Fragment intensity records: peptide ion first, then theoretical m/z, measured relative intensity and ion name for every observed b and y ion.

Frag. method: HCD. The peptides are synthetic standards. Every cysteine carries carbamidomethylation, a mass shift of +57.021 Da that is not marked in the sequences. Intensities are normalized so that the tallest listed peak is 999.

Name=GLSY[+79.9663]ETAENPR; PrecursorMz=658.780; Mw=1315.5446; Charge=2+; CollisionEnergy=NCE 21
171.113 : 90 b2
175.119 : 20 y1
258.145 : 80 b3
272.172 : 280 y2
386.215 : 250 y3
501.174 : 50 b4
515.257 : 170 y4
573.727 : 999 y9²⁺
586.294 : 240 y5
630.217 : 100 b5
687.342 : 280 y6
731.265 : 80 b6
802.302 : 70 b7
816.385 : 200 y7
931.344 : 110 b8
1045.387 : 130 b9
1059.414 : 130 y8
1146.446 : 170 y9
//

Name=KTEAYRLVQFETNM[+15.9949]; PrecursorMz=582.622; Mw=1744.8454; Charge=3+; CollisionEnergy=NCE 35
166.053 : 999 y1
230.150 : 70 b2
280.096 : 170 y2
359.193 : 30 b3
375.201 : 40 b6²⁺
381.144 : 30 y3
430.230 : 20 b4
431.743 : 30 b7²⁺
481.277 : 130 b8²⁺
545.306 : 370 b9²⁺
593.293 : 20 b5
618.840 : 190 b10²⁺
683.362 : 180 b11²⁺
733.886 : 70 b12²⁺
749.394 : 20 b6
790.907 : 30 b13²⁺
862.478 : 20 b7
961.547 : 90 b8
1089.605 : 50 b9
//

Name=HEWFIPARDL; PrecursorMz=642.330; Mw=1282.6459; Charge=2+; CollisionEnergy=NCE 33
267.109 : 699 b2
403.230 : 20 y3
453.188 : 140 b3
571.320 : 500 y5
576.783 : 30 b9²⁺
600.257 : 90 b4
684.404 : 190 y6
713.341 : 50 b5
831.472 : 410 y7
1017.552 : 999 y8
1146.594 : 430 y9
//

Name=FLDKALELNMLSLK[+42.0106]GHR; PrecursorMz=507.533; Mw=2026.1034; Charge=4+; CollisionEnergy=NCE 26
261.160 : 180 b2
369.199 : 420 y3
370.214 : 589 y6²⁺
426.756 : 579 y7²⁺
492.276 : 819 y8²⁺
539.305 : 470 y4
549.298 : 999 y9²⁺
551.315 : 170 y14³⁺
589.658 : 699 y15³⁺
605.840 : 440 y10²⁺
627.352 : 649 y16³⁺
670.361 : 180 y11²⁺
726.903 : 160 y12²⁺
739.421 : 909 y6
762.422 : 280 y13²⁺
817.445 : 729 b7
852.505 : 140 y7
1044.572 : 160 b9
//

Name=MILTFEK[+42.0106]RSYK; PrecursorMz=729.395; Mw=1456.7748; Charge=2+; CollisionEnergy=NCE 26
147.113 : 70 y1
245.132 : 559 b2
358.216 : 200 b3
500.267 : 60 y7²⁺
550.790 : 220 y8²⁺
553.309 : 50 y4
607.332 : 999 y9²⁺
663.874 : 170 y10²⁺
723.415 : 150 y5
852.457 : 200 y6
999.526 : 400 y7
1100.573 : 549 y8
1213.658 : 480 y9
1311.677 : 130 b10
//

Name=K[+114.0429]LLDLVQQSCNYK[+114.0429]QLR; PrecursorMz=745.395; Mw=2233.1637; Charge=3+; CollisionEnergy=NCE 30
175.119 : 490 y1
288.203 : 310 y2
356.229 : 380 b2
398.750 : 80 b6²⁺
411.235 : 70 y5²⁺
416.262 : 609 y3
462.779 : 80 b7²⁺
468.257 : 80 y6²⁺
469.313 : 430 b3
526.809 : 50 b8²⁺
548.272 : 190 y7²⁺
570.325 : 80 b9²⁺
584.340 : 290 b4
591.788 : 150 y8²⁺
655.817 : 100 y9²⁺
658.399 : 669 y4
697.424 : 909 b5
719.846 : 150 y10²⁺
769.381 : 120 y11²⁺
796.493 : 899 b6
821.463 : 500 y5
825.923 : 70 y12²⁺
883.436 : 200 y13²⁺
924.551 : 310 b7
935.506 : 609 y6
939.978 : 200 y14²⁺
1052.610 : 90 b8
1095.536 : 639 y7
1139.642 : 50 b9
1182.568 : 999 y8
1310.627 : 430 y9
1438.686 : 240 y10
//

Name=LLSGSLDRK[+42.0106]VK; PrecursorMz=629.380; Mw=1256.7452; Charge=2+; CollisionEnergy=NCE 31
147.113 : 150 y1
227.175 : 280 b2
246.181 : 40 y2
314.207 : 30 b3
416.287 : 20 y3
444.269 : 20 y7²⁺
472.780 : 100 y8²⁺
506.793 : 60 b9²⁺
516.296 : 689 y9²⁺
572.388 : 160 y4
572.838 : 440 y10²⁺
686.372 : 30 b7
687.415 : 70 y5
800.499 : 70 y6
842.473 : 20 b8
887.531 : 70 y7
944.552 : 210 y8
1012.579 : 60 b9
1031.584 : 999 y9
1111.647 : 140 b10
1144.668 : 60 y10
//

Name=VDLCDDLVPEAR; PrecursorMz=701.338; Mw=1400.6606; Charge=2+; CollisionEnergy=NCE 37
175.119 : 160 y1
215.103 : 200 b2
246.156 : 460 y2
328.187 : 80 b3
375.199 : 30 y3
472.251 : 999 y4
571.320 : 270 y5
603.244 : 40 b5
684.404 : 370 y6
718.271 : 30 b6
799.431 : 310 y7
914.458 : 400 y8
1074.488 : 320 y9
1187.573 : 70 y10
1302.599 : 60 y11
//

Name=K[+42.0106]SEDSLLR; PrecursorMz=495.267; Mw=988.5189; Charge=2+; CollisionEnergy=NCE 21
175.119 : 180 y1
258.145 : 549 b2
288.203 : 150 y2
387.187 : 150 b3
401.287 : 80 y3
488.319 : 240 y4
502.214 : 140 b4
603.346 : 320 y5
702.330 : 30 b6
732.389 : 999 y6
815.415 : 60 b7
819.421 : 649 y7
//

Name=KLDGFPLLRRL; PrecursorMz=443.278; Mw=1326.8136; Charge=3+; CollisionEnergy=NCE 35
132.102 : 20 y1
242.186 : 20 b2
288.203 : 20 y2
357.213 : 10 b3
384.266 : 90 y6²⁺
457.800 : 20 y7²⁺
486.311 : 919 y8²⁺
543.825 : 999 y9²⁺
561.303 : 20 b5
600.367 : 789 y10²⁺
767.525 : 30 y6
//

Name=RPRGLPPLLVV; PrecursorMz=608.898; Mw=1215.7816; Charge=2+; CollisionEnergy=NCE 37
118.086 : 20 y1
217.155 : 160 y2
254.161 : 30 b2
290.688 : 30 b5²⁺
339.214 : 250 b6²⁺
387.740 : 519 b7²⁺
410.262 : 30 b3
444.282 : 929 b8²⁺
467.284 : 30 b4
500.824 : 999 b9²⁺
550.359 : 220 b10²⁺
580.368 : 60 b5
637.428 : 100 y6
774.473 : 20 b7
887.557 : 300 b8
1000.641 : 190 b9
1060.688 : 50 y10
//

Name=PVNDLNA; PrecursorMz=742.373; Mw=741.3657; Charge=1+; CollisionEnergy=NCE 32
197.128 : 260 b2
204.098 : 50 y2
311.171 : 310 b3
317.182 : 30 y3
426.198 : 999 b4
539.282 : 220 b5
546.252 : 20 y5
653.325 : 90 b6
//